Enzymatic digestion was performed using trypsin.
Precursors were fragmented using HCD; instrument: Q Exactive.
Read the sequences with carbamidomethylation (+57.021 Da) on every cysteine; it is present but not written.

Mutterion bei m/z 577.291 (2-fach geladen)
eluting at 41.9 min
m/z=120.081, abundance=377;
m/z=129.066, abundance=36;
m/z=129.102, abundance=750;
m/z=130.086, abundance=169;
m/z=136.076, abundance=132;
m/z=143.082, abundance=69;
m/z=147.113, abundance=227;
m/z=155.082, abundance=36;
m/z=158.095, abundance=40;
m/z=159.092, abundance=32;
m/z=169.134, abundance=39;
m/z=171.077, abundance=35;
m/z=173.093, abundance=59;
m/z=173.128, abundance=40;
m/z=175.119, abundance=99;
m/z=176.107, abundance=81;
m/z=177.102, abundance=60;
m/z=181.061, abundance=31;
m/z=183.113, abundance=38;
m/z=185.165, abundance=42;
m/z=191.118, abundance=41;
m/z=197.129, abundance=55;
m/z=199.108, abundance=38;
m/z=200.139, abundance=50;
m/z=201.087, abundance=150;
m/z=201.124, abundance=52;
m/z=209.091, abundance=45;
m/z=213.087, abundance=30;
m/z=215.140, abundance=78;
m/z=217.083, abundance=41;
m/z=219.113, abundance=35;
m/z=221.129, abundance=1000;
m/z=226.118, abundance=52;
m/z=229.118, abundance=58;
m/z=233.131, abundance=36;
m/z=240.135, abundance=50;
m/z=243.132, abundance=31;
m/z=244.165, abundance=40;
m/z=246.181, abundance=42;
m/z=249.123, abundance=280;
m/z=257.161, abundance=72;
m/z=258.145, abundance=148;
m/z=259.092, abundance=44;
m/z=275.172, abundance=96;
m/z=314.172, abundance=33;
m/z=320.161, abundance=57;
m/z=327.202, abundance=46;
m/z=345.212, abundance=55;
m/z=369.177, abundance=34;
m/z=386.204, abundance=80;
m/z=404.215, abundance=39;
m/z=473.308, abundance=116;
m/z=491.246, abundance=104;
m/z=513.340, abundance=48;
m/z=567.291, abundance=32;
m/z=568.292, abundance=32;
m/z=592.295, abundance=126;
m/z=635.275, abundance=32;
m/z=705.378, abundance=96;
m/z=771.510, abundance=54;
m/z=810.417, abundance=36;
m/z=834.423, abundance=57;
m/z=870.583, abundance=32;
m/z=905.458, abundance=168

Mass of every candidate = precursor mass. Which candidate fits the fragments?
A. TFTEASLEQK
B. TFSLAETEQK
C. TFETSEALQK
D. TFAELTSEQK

Candidate D. The number of matched b and y ions is 5 for A, 5 for B, 4 for C and 10 for D.

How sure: 99%
Fragment assignments: 120.081 immonium F | 129.102 y1-H2O+ | 130.086 y1-NH3+ | 147.113 y1+ | 173.093 int. AE-CO | 191.118 int. FA-CO | 197.129 int. LT-H2O | 201.087 int. AE | 215.140 int. LT | 217.083 int. SE | 219.113 int. FA | 221.129 a2+ | 243.132 int. EL | 249.123 b2+ | 257.161 y2-H2O+ | 258.145 y2-NH3+ | 275.172 y2+ | 314.172 int. AEL | 320.161 b3+ | 386.204 y3-H2O+ | 404.215 y3+ | 491.246 y4+ | 592.295 y5+ | 705.378 y6+ | 834.423 y7+ | 905.458 y8+